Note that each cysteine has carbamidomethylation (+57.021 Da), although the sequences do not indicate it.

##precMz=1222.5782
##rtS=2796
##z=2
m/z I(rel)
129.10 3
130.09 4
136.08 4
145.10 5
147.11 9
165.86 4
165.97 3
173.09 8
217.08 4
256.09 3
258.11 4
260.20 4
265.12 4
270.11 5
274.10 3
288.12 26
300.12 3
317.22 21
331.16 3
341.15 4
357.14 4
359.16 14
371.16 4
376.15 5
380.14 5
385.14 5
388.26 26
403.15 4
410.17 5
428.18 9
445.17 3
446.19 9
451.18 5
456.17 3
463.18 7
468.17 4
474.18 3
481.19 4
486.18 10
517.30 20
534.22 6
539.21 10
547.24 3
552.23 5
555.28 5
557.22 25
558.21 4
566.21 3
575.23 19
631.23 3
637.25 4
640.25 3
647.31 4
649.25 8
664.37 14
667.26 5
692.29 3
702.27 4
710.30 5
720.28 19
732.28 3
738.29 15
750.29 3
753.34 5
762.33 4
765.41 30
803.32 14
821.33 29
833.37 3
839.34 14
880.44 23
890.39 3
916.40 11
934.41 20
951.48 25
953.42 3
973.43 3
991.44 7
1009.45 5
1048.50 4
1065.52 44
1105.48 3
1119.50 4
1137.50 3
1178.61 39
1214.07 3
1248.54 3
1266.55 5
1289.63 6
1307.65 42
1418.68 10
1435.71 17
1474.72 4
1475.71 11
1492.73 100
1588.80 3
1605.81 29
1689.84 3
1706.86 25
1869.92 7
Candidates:
1) TADASEYTLGQELNADTFEAGLK [0.99]
Mods: none; Elemental formula: C105H162N26O41; Calculated mass: 2443.1391 Da; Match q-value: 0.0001; Taxon: Streptomyces albidoflavus; Precursor neutral mass: 2443.142 Da
Peak annotations: 129.10 y1-H2O, 130.09 y1-NH3, 136.08 Imm-Y, 145.10 a2, 147.11 y1, 173.09 b2, 217.08 internal-SE, 256.09 internal-DAS-H2O, 258.11 internal-QE, 260.20 y2, 265.12 internal-YT, 270.11 b3-H2O, 274.10 internal-DAS, 288.12 b3, 317.22 y3, 331.16 a4, 341.15 b4-H2O, 359.16 b4, 380.14 internal-SEY, 388.26 y4, 403.15 internal-DASE, 428.18 b5-H2O, 446.19 b5, 451.18 internal-ASEY, 481.19 internal-SEYT, 517.30 y5, 547.24 a6, 557.22 b6-H2O, 575.23 b6, 664.37 y6, 710.30 a7, 720.28 b7-H2O, 738.29 b7, 765.41 y7, 821.33 b8-H2O, 839.34 b8, 880.44 y8, 934.41 b9-H2O, 951.48 y9, 991.44 b10-H2O, 1009.45 b10, 1048.50 y10-NH3, 1065.52 y10, 1119.50 b11-H2O, 1137.50 b11, 1178.61 y11, 1214.07 p-NH3++, 1248.54 b12-H2O, 1266.55 b12, 1289.63 y12-H2O, 1307.65 y12, 1418.68 y13-NH3, 1435.71 y13, 1474.72 y14-H2O, 1475.71 y14-NH3, 1492.73 y14, 1588.80 y15-NH3, 1605.81 y15, 1689.84 y16-NH3, 1706.86 y16, 1869.92 y17

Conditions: Digestion: trypsin. The fragmentation method was HCD, and the measurements were made on Orbitrap Exploris 480.